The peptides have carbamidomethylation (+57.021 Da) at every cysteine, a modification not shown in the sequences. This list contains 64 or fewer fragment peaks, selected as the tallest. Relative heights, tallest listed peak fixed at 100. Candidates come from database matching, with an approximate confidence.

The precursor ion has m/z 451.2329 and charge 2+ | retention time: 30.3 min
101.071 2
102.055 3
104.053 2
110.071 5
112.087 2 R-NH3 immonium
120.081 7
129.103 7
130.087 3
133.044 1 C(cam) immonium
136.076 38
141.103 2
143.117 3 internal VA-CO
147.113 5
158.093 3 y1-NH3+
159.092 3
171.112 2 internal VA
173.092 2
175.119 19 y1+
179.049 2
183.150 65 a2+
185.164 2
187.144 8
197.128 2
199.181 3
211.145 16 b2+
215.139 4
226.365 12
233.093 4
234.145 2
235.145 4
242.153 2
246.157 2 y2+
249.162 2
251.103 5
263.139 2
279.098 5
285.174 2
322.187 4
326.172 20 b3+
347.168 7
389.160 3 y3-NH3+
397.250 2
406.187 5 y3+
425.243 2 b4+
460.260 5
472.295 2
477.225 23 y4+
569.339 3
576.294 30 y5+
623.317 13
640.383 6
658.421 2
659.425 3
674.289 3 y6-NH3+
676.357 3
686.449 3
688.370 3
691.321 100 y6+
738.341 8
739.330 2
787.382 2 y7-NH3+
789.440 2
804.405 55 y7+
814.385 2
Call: PLDVACAR, 0.99
Modifications: only the fixed ones; Error: +2.8 ppm; Cleavages seen: 7 of 7; Protein match: Plectin (PLEC, Q15149); Protein's organism: Homo sapiens; Measured neutral mass: 900.451 Da

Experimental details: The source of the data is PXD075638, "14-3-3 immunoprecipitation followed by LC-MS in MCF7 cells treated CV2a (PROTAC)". The sample material stems from Homo sapiens. Conditions of this sample: strain: MCF7; material: cells; extract: pan-14-3-3 immunoprecipitation. Protein digestion was performed with trypsin. Instrument used: Orbitrap Exploris 480. Fragmentation used: HCD.